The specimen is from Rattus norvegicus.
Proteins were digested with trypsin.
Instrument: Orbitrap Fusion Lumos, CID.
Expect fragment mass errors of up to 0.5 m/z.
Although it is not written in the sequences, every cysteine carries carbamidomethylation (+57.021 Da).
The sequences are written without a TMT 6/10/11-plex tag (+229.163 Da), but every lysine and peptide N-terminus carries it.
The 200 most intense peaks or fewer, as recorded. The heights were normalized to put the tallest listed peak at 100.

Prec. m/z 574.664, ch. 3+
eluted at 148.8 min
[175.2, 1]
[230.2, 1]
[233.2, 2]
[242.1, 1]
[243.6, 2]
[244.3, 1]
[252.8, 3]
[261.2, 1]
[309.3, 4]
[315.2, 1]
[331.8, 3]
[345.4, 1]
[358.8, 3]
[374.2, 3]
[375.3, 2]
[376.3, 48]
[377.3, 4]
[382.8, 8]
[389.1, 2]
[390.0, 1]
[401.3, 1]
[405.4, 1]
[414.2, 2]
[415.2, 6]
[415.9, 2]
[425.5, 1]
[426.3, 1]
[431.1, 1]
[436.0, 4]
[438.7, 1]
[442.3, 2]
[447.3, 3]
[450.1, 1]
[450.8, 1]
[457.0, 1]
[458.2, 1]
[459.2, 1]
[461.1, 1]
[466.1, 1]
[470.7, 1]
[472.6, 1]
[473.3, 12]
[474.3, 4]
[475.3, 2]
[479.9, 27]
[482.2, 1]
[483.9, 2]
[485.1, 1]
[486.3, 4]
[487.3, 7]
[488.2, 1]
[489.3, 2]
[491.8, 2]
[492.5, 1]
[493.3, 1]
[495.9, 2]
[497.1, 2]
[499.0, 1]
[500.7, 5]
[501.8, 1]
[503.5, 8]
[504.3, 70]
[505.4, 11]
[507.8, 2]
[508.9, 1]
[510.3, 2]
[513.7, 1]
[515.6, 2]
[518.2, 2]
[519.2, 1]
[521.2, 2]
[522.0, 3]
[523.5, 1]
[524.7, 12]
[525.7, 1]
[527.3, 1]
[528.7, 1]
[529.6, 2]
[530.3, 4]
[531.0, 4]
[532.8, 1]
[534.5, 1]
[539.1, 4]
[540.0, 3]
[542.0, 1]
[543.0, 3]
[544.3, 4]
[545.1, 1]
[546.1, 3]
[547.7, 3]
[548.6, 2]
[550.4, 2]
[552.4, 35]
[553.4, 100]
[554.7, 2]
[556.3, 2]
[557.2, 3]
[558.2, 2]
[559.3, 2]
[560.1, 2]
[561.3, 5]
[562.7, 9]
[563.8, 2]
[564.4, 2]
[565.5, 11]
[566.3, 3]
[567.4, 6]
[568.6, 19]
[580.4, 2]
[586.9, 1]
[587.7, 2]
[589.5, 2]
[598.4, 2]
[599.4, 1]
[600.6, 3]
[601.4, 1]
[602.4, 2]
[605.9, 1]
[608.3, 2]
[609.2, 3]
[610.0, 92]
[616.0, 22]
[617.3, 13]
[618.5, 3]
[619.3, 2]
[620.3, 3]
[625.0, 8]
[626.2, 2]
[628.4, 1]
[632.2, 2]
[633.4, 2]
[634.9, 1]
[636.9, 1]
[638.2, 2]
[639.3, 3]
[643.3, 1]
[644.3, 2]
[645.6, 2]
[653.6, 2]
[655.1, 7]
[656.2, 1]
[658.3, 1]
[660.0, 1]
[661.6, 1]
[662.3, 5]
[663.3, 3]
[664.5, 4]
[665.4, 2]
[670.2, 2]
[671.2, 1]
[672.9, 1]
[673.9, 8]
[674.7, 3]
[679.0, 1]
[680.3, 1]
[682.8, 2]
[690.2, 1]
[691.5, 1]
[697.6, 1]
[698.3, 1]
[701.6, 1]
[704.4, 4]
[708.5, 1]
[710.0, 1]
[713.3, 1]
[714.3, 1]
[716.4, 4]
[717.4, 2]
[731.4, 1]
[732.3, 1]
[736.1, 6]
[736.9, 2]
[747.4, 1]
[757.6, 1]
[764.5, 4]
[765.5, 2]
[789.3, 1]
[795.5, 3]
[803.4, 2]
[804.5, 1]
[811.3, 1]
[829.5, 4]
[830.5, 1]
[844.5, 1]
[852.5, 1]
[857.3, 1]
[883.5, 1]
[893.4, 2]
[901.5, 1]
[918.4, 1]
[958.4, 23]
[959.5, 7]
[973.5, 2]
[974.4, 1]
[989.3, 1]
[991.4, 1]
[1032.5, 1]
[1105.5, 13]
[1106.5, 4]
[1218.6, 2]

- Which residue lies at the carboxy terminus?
  Lysine, symbol K.

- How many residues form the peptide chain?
  It has 10 residues.

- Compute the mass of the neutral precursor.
  1720.970 Da [(m/z − 1.00728) × 3].

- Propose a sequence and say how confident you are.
  TQQEIEFLQK
How sure: 99%
Alternatives: none

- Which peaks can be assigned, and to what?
  376.3 [y1+], 377.3 [y1+ M+1], 382.8 [y4++], 415.2 [b5++], 447.3 [y5++], 479.9 [b6++], 486.3 [y2-H2O+], 503.5 [y6++], 504.3 [y2+], 505.4 [y2+ M+1], 553.4 [b7++], 568.6 [y7++], 610.0 [b8++], 617.3 [y3+], 618.5 [y3+ M+1], 716.4 [b4+], 717.4 [b4+ M+1], 764.5 [y4+], 765.5 [y4+ M+1], 829.5 [b5+], 830.5 [b5+ M+1], 958.4 [b6+], 959.5 [b6+ M+1], 1105.5 [b7+], 1106.5 [b7+ M+1]

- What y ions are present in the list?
  y1, y2, y3, y4, y5, y6 and y7.